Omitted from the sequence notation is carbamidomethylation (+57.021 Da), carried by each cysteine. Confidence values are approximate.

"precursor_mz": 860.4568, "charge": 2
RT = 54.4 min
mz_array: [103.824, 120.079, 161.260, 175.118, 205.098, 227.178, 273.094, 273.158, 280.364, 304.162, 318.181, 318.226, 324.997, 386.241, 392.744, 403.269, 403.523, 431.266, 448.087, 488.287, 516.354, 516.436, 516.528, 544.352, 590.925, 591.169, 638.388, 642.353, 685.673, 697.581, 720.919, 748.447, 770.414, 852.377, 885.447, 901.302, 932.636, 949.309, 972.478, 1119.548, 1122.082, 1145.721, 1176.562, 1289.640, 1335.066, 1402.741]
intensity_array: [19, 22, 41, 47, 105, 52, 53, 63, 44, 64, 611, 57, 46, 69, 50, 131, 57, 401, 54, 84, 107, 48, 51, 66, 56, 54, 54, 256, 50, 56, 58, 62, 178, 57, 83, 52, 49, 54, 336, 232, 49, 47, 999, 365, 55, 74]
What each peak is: y10 = 1176.562; b3 = 318.181; b4 = 431.266; y11 = 1289.640; y8 = 972.478; y5 = 642.353; y9 = 1119.548; y6 = 770.414; a4 = 403.269; a5 = 516.354; b2 = 205.098; y7 = 885.447; y12 = 1402.741; b5 = 544.352; y2 = 304.162; b7 = 748.447; internal LL = 227.178; y1 = 175.118; immonium F = 120.079
Possible peptides:
* GFLLLGFSDQPQLER [99%]
PTMs: none
Molecular formula: C79H122N20O23
Calculated mass: 1718.8992 Da
Precursor mass error: -0.1 ppm
Cleavages seen: 11 of 14
Measured neutral mass: 1718.899 Da
Residues the ladder does not order: G1-F2, P11-L13

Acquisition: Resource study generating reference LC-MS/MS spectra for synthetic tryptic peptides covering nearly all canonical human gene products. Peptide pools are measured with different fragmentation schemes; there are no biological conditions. Recorded for this sample: run type: standard. Fragmentation used: HCD. The sample consists of synthetic peptides.